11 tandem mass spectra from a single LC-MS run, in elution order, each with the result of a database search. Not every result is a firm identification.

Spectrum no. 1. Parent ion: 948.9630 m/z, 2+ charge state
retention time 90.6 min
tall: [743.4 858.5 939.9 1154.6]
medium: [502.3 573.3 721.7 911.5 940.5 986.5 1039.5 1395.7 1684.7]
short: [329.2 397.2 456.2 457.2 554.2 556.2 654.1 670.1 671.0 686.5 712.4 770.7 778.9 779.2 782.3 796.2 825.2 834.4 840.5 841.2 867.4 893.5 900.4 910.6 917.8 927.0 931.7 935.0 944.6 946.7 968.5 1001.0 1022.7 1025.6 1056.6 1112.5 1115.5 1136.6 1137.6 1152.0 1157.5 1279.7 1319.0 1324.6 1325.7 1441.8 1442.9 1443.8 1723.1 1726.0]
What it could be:
1. VLQDYYEKN[Deamidated]GIAPMVR (0.99)
Neutral mass: 1895.911 Da
Explained peaks:
502.3	y4
573.3	y5
686.5	y6
743.4	y7
858.5	y8
986.5	y9
1115.5	y10
1441.8	y12
721.7	y12^2
778.9	y13^2
1684.7	y14
456.2	b4
782.3	b6
911.5	b7
1039.5	b8
1154.6	b9
1324.6	b11
1395.7	b12
1723.1	b15
840.5	y8-H2O
712.4	y12-H2O^2
893.5	b7-H2O
1136.6	b9-H2O
1137.6	b9-NH3
939.9	prec-H2O^2
1442.9	y12 13C

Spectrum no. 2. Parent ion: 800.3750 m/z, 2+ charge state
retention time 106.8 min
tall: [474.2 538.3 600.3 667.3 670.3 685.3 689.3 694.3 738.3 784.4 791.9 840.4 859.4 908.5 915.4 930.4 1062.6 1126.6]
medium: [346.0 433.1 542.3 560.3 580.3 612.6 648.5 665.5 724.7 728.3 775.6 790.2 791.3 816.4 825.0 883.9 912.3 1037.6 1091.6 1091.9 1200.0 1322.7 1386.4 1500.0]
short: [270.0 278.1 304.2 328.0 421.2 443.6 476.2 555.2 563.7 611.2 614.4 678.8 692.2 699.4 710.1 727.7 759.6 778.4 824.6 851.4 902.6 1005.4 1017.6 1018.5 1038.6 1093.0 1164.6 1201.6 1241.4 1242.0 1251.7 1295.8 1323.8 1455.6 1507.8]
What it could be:
1. TEDTLEGIASFEER selected as M+3 (0.99)
Neutral mass: 1598.735 Da (M+3 peak)
Explained peaks:
304.2	y2
433.1	y3
580.3	y4
667.3	y5
738.3	y6
851.4	y7
908.5	y8
1037.6	y9
1251.7	y11
346.0	b3
560.3	b5
689.3	b6
859.4	b8
930.4	b9
1017.6	b10
1164.6	b11
328.0	b3-H2O
542.3	b5-H2O
728.3	b7-H2O
912.3	b9-H2O
1038.6	y9 13C

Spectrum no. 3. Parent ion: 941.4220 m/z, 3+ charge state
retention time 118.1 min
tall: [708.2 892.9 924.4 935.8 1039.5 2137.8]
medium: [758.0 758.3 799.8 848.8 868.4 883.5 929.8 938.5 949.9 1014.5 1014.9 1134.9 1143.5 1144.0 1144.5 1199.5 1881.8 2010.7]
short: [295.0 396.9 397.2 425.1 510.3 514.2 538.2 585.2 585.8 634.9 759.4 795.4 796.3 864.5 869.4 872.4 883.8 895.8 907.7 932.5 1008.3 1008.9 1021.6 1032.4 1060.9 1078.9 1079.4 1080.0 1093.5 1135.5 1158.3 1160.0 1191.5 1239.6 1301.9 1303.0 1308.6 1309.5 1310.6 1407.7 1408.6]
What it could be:
1. GYGFIEQEN[Deamidated]GPDVFVHHSGIEGTGFK (0.90)
Neutral mass: 2821.244 Da
Explained peaks:
1032.4	y10
585.2	y11^2
634.9	y12^2
708.2	y13^2
758.3	y14^2
949.9	y18^2
1014.9	y19^2
1143.5	y21^2
1199.5	y22^2
1301.9	y24^2
868.4	y24^3
425.1	b4
538.2	b5
795.4	b7
924.4	b8
1039.5	b9
1308.6	b12
1407.7	b13
1008.3	b18^2
883.5	y17-H2O^2
1881.8	y18-NH3
1021.6	b9-H2O
1079.4	b10-NH3
397.2	a4
510.3	a5
892.9	y17^2 or b25^3
935.8	prec-H2O^3

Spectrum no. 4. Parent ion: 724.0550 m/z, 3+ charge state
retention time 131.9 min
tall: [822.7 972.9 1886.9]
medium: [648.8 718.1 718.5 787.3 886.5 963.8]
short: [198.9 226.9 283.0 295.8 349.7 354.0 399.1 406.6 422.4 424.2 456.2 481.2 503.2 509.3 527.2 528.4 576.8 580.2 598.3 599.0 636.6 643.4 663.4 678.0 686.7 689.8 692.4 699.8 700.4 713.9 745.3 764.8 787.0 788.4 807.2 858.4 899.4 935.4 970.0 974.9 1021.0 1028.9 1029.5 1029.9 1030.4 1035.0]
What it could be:
1. ILGN[Deamidated]GAAFTGDALGVDRVPVVK (0.98)
Neutral mass: 2169.143 Da
Explained peaks:
713.9	y14^2
787.3	y15^2
822.7	y16^2
858.4	y17^2
886.5	y18^2
1886.9	y19
972.9	y20^2
648.8	y20^3
1028.9	y21^2
686.7	y21^3
226.9	b2
399.1	b4
456.2	b5
527.2	b6
598.3	b7
745.3	b8
424.2	y4-H2O
963.8	y20-H2O^2 or y20-NH3^2
718.1	prec-H2O^3
528.4	b6 13C

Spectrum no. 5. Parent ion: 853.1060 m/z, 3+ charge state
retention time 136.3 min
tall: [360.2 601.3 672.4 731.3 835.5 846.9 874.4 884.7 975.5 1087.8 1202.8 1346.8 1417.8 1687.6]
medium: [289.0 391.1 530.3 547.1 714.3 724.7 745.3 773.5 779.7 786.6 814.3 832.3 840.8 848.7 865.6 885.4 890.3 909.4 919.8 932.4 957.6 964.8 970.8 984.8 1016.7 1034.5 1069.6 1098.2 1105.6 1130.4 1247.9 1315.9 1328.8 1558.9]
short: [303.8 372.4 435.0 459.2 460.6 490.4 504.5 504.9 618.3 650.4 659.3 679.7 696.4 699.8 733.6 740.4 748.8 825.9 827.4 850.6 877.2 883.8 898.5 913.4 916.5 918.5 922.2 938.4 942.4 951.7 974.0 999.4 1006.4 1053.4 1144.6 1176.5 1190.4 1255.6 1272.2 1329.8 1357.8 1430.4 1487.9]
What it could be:
1. VMAGAWLPGQPENIFRATNLSKR selected as M+1 (0.15)
2. TGIEELKLTTRDISDYDVLM[Oxidation]TK (0.15)
3. another sequence or form (0.70)
Another sequence also explains some of the peaks.
Neutral mass: 2556.296 Da (M+1 peak)
Explained peaks (top candidate):
360.2	y6^2
547.1	y9^2
773.5	y13^2
884.7	b16^2
919.8	b17^2
970.8	b18^2 or y17^2
846.9	prec-H2O^3

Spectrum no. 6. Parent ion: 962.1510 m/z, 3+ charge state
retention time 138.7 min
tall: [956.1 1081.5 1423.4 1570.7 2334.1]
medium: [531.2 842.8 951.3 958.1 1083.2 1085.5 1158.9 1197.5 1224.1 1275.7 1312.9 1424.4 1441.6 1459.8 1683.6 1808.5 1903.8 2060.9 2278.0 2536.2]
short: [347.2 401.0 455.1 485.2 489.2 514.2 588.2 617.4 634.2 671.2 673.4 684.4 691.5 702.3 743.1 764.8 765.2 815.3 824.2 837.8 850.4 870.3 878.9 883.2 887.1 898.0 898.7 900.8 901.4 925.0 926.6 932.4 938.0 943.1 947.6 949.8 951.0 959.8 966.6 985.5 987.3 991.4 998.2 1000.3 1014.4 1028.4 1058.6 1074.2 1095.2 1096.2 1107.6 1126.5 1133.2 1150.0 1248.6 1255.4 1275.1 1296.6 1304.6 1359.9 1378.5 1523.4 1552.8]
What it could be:
1. GNYTLGITEHIIFPEIDYDKTDSIK selected as M+2 (0.99)
Neutral mass: 2883.431 Da (M+2 peak)
Explained peaks:
347.2	y3
485.2	y8^2
1197.5	y10
1423.4	y12
1570.7	y13
1683.6	y14
842.8	y14^2
2334.1	y20
1224.1	y21^2
1312.9	b12
1459.8	b13
2536.2	b22
673.4	y6-H2O
951.3	y8-H2O
531.2	b5-H2O
588.2	b6-H2O
702.3	b7-NH3
932.4	b9-NH3
1441.6	b13-H2O
898.7	y15^2 or y23-H2O^3
1158.9	y20-H2O^2 or y20-NH3^2
1424.4	y12 13C

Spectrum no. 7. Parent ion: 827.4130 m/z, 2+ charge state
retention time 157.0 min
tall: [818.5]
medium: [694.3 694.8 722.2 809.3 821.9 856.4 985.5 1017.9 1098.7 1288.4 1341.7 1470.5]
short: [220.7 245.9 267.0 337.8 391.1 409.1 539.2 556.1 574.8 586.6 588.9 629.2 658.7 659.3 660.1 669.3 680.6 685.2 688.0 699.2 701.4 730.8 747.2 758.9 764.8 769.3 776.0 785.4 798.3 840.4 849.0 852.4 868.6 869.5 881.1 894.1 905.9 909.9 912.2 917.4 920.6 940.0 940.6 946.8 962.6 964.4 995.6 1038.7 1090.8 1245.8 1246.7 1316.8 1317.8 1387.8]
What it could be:
1. AVTREEVAELFAATF (0.99)
Neutral mass: 1652.811 Da
Peptide ends: one end was not made by the enzyme
Explained peaks:
267.0	y2
409.1	y4
556.1	y5
798.3	y7
869.5	y8
785.4	b7
856.4	b8
985.5	b9
1098.7	b10
1245.8	b11
1316.8	b12
1387.8	b13
694.8	b13^2
669.3	y6 or b6-NH3
818.5	prec-H2O^2
1246.7	b11 13C

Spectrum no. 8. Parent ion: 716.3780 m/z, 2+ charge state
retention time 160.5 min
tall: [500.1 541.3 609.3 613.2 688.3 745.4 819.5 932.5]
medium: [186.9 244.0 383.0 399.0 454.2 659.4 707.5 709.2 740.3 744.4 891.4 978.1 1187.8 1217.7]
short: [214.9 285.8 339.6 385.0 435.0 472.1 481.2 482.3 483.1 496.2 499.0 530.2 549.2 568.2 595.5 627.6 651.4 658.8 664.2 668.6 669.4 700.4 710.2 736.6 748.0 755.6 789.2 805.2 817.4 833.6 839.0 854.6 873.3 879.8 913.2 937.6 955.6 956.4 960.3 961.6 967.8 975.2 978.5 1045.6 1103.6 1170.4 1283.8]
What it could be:
1. DVN[Deamidated]GILMFSPLPK (0.95)
Neutral mass: 1430.741 Da
Explained peaks:
244.0	y2
454.2	y4
541.3	y5
688.3	y6
819.5	y7
932.5	y8
1045.6	y9
1217.7	y11
609.3	y11^2
658.8	y12^2
500.1	b5
613.2	b6
744.4	b7
891.4	b8
978.5	b9
483.1	b5-NH3
873.3	b8-H2O
186.9	a2
707.5	prec-H2O^2

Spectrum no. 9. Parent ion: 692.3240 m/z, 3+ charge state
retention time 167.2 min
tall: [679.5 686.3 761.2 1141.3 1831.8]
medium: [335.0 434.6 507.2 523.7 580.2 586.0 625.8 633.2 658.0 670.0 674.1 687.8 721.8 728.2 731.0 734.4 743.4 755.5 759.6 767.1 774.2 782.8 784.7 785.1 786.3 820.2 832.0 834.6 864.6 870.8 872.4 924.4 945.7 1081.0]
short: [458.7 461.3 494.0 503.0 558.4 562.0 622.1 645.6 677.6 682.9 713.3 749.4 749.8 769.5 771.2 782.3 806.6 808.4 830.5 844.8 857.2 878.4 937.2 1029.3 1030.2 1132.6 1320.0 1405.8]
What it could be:
1. IDC[Carbamidomethyl]MIGAALTLMDYN[Deamidated]GTSK (0.90)
Neutral mass: 2073.950 Da
Explained peaks:
335.0	y3
507.2	y5
458.7	y8^2
1029.3	y9
622.1	y11^2
658.0	y12^2
721.8	y14^2
924.4	y17^2
633.2	b5
761.2	b7
523.7	b10^2
580.2	b11^2
645.6	b12^2
784.7	b14^2
870.8	b16^2
767.1	y7-H2O
769.5	y15-H2O^2
713.3	y14-NH3^2 or y14-H2O^2
686.3	prec-H2O^3

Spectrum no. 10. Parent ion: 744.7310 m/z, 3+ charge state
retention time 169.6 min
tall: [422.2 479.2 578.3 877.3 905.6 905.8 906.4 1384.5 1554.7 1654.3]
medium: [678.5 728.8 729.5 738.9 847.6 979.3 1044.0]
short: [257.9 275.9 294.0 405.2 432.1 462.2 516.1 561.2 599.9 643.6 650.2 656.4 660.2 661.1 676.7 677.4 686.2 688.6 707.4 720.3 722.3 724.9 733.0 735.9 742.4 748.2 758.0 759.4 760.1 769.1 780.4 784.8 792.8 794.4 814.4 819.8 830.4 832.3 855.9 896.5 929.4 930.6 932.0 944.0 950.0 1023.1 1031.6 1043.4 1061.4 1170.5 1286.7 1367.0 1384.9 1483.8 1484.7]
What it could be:
1. VAYSLIESGLHDVVAVVGFQK selected as M+1 (0.99)
Neutral mass: 2231.171 Da (M+1 peak)
Explained peaks:
422.2	y3
479.2	y4
578.3	y5
677.4	y6
847.6	y8
1061.4	y10
599.9	y11^2
728.8	y14^2
792.8	y15^2
1170.5	b11
643.6	b12^2
1384.5	b13
1483.8	b14
742.4	b14^2
1554.7	b15
877.3	b17^2
905.6	b18^2
979.3	b19^2
405.2	y3-NH3
462.2	y4-NH3
830.4	y8-NH3
896.5	b18-H2O^2
1484.7	b14 13C

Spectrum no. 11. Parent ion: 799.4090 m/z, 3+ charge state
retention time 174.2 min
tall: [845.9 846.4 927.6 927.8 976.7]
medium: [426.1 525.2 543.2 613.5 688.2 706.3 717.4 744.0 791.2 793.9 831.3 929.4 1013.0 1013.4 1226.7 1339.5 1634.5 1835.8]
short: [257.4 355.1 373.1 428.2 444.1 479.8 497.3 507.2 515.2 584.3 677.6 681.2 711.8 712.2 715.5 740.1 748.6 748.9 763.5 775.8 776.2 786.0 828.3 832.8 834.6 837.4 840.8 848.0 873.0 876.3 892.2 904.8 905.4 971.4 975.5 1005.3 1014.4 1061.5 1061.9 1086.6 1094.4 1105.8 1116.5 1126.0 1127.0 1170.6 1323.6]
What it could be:
1. AN[Deamidated]GEAVYGFFIPTVTLMGVGSHK (0.90)
Neutral mass: 2395.205 Da
Explained peaks:
428.2	y4
584.3	y6
715.5	y7
828.3	y8
929.4	y9
1226.7	y12
744.0	y14^2
846.4	y16^2
927.6	y17^2
1013.0	y19^2
1105.8	y21^2
373.1	b4
444.1	b5
543.2	b6
706.3	b7
763.5	b8
1170.6	b11
1013.4	b20^2
1835.8	y17-H2O
355.1	b4-H2O
426.1	b5-H2O
525.2	b6-H2O
688.2	b7-H2O
1116.5	b22-H2O^2
515.2	a6 or y10^2

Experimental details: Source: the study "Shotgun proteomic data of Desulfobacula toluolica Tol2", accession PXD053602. Sample organism: Desulfobacula toluolica Tol2. Cell pellets lysed in urea/thiourea buffer, reduced, alkylated, trypsin digested in solution; 1 µg peptides separated by nanoLC (25 cm C18, 240-min gradient) and analysed on an amaZon speed ETD ion trap, positive mode, top-20 MS/MS. Enzyme used for proteolysis: trypsin. The mass spectrometer used for acquisition was Bruker Daltonics amaZon series. Fragment m/z values are accurate only to about 0.5.